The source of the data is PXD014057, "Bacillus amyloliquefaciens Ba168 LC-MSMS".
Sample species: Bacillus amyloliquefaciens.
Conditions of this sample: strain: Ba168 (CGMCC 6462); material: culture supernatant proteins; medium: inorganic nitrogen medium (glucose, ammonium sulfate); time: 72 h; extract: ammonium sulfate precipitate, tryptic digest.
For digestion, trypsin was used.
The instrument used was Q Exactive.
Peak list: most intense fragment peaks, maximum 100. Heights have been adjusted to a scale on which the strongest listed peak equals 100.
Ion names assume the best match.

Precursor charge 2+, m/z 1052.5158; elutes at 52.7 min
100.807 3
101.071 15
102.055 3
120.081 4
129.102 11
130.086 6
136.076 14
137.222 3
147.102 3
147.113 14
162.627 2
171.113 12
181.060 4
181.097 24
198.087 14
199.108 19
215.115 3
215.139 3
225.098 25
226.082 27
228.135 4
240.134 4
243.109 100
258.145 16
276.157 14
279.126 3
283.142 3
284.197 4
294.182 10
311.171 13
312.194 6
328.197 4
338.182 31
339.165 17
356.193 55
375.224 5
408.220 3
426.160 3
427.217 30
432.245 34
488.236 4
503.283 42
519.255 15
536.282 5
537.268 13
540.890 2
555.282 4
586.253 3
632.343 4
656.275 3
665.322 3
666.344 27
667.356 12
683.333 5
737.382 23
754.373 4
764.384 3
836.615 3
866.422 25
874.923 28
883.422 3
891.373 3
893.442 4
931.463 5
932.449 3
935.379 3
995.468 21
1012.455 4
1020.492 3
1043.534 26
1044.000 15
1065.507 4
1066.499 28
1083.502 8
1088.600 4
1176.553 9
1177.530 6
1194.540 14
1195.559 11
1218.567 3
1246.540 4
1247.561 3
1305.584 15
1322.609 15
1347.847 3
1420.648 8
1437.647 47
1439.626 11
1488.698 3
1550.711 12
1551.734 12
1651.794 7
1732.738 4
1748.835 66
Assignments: y1 147.113; y2 276.157; y3 375.224; y4 432.245; y5 503.283; y6 666.344; y7 737.382; y8 866.422; y9 995.468; y10 1066.499; y12 1322.609; y13 1437.647; y15 1651.794; y16 1748.835; y16^2+ 874.923; y17^2+ 931.463; b2 243.109; b3 356.193; y1-H2O 129.102; y1-NH3 130.086; y2-H2O 258.145; y11-H2O 1176.553; y11-NH3 1177.530; y12-NH3 1305.584; b2-H2O 225.098; b2-NH3 226.082; b3-H2O 338.182; b3-NH3 339.165; b5-H2O 536.282; b5-NH3 537.268; b7-H2O 764.384; b8-NH3 893.442; a1 101.071; a2 215.115; a3 328.197; parent-NH3^2+ 1044.000; int PT-CO 171.113; int PT-H2O 181.097; int PT 199.108; int TI 215.139; int NL 228.135; int LPT-H2O 294.182; int LPT 312.194; int PTID 427.217; int PTIDQQ 683.333; imm(E) 102.055; imm(Y) 136.076
Suggested sequence: QNLPTIDQQAEEAYAGVEK (secure)
Chemical formula: C90H142N24O34; Error: +2.4 ppm; Bonds covered: 15 of 18; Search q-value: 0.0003; Protein: Transketolase (BKP66_00305, A0AAP7N8B4); Protein positions: 521-539; Organism: Bacillus amyloliquefaciens; Neutral mass: 2103.017 Da; Order taken from the database: Q1-N2, T5-I6